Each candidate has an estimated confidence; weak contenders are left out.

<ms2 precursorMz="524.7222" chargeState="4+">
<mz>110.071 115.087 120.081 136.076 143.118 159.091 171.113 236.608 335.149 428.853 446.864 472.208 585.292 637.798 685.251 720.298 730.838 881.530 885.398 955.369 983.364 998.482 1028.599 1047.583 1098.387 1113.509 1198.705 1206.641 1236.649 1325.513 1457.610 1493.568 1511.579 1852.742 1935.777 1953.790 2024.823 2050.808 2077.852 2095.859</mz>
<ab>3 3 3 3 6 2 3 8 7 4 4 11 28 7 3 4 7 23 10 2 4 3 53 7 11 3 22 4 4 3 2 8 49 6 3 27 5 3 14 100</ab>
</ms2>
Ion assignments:
ion	m/z
Imm-H	110.071
a2+	115.087
int. LG-CO	143.118
int. LG	171.113
y3++	236.608
y2+	335.149
y3+	472.208
y4+	585.292
y8+	885.398
a10+	955.369
b10+	983.364
y9+	998.482
b11+	1098.387
y10+	1113.509
b14+	1325.513
b16-H2O+	1493.568
b16+	1511.579
y17+	1852.742
y18-H2O+	1935.777
y18+	1953.790
y19+	2024.823
p+	2095.859
Likeliest peptide: AATGEEVSAEDLGGADLHC[Carbamidomethyl]R + a calcium ion in place of two protons (+37.947 Da) (site open) - fairly confident, 90%
Observed mass: 2094.860 Da

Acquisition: The sample derives from Homo sapiens. Experimental condition: strain: Jurkat T cells with Raji B cells; material: cell lysate; extract: Strep-Tactin affinity purification of PD-1 complexes. The digesting enzyme was trypsin. Note that the instrument was Orbitrap Fusion Lumos. Processing: isotope clusters collapsed and converted to charge 1; other peaks left as measured.